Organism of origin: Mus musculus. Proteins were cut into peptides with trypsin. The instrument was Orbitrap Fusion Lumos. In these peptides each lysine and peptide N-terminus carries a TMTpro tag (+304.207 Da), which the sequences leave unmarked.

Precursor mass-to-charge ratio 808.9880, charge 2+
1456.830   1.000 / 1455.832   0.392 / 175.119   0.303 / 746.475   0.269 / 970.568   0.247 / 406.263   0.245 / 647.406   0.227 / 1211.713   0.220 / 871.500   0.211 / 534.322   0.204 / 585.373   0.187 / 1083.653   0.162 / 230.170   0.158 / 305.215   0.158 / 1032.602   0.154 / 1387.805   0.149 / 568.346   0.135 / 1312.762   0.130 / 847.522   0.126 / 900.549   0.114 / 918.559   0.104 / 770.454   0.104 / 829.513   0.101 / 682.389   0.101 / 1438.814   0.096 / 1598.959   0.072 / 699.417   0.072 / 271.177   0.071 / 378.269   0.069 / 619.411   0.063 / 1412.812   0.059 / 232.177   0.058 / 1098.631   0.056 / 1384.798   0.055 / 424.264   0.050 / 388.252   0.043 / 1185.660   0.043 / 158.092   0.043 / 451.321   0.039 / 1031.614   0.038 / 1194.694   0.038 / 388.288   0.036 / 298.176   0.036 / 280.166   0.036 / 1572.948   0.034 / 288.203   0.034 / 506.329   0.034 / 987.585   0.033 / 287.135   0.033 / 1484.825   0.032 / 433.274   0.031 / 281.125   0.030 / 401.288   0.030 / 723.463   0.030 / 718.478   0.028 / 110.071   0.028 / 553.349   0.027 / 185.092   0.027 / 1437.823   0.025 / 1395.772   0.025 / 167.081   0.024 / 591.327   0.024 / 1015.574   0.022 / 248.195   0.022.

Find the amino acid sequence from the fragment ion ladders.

A precursor at m/z 808.9880 with charge 2+ means a neutral mass of 1615.961 Da.

The y series is read from the C-terminus and starts from water plus a proton (19.018):
y1 175.119: +156.101 = R
y2 288.203: +113.084 = L/I
y3 401.288: +113.085 = L/I
y5 585.373: +184.085 = a gap (could be P + S, in either order)
y6 699.417: +114.044 = N
y7 770.454: +71.037 = A
y8 871.500: +101.046 = T
y9 970.568: +99.068 = V
y10 1083.653: +113.085 = L/I
y11 1211.713: +128.060 = Q
MH+ - last y ion: 405.26 = T with the terminal +304.21

Reading the b ions from the N-terminus, with a proton (1.007) as the start:
b1 406.263: +405.256 = T with the terminal +304.21
b2 534.322: +128.059 = Q
b3 647.406: +113.084 = L/I
b4 746.475: +99.069 = V
b5 847.522: +101.047 = T
b6 918.559: +71.037 = A
b7 1032.602: +114.043 = N

Partial sequence: TQLVTAN[gap 184.085]LLR. L stands for leucine or isoleucine, which have the same mass.

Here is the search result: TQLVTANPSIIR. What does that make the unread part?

184.085 = PS (calculated 184.085)
Total: 1615.958 Da calculated, 1615.961 Da from the precursor.

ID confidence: 99%
Identified fragments:
m/z 158.09: y1-NH3+
m/z 167.08: int(PS-H2O)
m/z 175.12: y1+
m/z 185.09: int(PS)
m/z 271.18: y2-NH3+
m/z 280.17: int(PSI-H2O)
m/z 287.14: int(TAN)
m/z 288.20: y2+
m/z 298.18: int(PSI)
m/z 305.22: tag ion
m/z 378.27: a1+
m/z 401.29: y3+
m/z 406.26: b1+
m/z 506.33: a2+
m/z 534.32: b2+
m/z 568.35: y5-NH3+
m/z 585.37: y5+
m/z 619.41: a3+
m/z 647.41: b3+
m/z 682.39: y6-NH3+
m/z 699.42: y6+
m/z 718.48: a4+
m/z 746.48: b4+
m/z 770.45: y7+
m/z 829.51: b5-H2O+
m/z 847.52: b5+
m/z 871.50: y8+
m/z 900.55: b6-H2O+
m/z 918.56: b6+
m/z 970.57: y9+
m/z 1015.57: b7-NH3+
m/z 1032.60: b7+
m/z 1083.65: y10+
m/z 1194.69: y11-NH3+
m/z 1211.71: y11+